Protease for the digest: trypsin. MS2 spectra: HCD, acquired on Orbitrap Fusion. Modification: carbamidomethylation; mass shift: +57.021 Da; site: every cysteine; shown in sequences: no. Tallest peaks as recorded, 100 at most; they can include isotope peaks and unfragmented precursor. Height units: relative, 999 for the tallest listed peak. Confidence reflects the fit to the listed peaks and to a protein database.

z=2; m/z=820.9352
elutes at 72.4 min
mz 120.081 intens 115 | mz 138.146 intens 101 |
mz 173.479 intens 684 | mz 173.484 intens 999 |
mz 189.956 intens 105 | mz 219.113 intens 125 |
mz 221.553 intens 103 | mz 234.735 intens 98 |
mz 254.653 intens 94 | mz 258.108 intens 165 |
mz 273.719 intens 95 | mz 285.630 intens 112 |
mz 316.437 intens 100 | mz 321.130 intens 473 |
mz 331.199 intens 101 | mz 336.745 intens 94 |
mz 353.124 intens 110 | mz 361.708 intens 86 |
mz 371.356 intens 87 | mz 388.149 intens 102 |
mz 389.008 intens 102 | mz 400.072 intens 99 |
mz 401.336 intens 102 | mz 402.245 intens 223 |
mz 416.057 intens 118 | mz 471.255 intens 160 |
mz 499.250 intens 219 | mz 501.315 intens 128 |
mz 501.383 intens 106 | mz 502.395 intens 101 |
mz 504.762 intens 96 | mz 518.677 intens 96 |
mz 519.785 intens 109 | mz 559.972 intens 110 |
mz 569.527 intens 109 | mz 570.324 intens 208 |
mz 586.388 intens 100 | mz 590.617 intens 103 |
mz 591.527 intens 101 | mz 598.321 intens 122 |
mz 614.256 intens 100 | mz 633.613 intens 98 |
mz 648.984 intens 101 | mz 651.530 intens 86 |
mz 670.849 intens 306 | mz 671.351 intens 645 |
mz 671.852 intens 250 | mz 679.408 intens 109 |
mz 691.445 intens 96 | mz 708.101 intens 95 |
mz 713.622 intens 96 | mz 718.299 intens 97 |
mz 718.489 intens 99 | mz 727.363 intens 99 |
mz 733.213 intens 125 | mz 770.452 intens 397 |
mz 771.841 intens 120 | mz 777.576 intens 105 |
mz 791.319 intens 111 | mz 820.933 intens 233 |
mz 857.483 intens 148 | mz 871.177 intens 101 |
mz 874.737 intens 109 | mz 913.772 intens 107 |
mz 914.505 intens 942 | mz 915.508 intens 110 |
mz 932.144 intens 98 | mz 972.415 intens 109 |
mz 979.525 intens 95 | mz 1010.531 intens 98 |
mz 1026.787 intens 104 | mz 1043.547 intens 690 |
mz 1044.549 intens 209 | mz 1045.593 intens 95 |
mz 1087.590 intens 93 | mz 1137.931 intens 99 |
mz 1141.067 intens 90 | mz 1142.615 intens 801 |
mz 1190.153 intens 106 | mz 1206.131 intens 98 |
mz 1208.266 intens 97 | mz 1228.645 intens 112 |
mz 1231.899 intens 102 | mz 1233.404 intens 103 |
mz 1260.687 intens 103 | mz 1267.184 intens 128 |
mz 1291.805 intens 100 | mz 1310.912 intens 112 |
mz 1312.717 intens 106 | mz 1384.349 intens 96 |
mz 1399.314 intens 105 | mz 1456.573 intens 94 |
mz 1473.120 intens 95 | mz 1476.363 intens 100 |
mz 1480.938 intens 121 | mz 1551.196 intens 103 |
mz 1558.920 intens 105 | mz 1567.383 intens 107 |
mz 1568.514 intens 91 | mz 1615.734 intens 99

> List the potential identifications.
AGEAGLVEGSPTAVGLGR
Posterior probability: 99%

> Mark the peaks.
914.505  y10
1142.615  y12
1043.547  y11
770.452  y8
820.933  parent++
402.245  y4
499.250  b6
1044.549  y11 13C
570.324  a7
258.108  b3
471.255  a6
857.483  y9
501.315  y5
598.321  b7
915.508  y10 13C
1312.717  y14
727.363  b8

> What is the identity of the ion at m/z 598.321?
For m/z 598.321, the assignment is b7: the first 7 residues (AGEAGLV), charge 1+.

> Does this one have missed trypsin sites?
None present.

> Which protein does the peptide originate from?
Ribosomal RNA-processing protein 43 (CHLRE_10g440900v5, A0A2K3DAH0), residues 240 to 257.

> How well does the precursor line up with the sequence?
That is an error of +1.8 ppm, since the calculated m/z is 820.9338.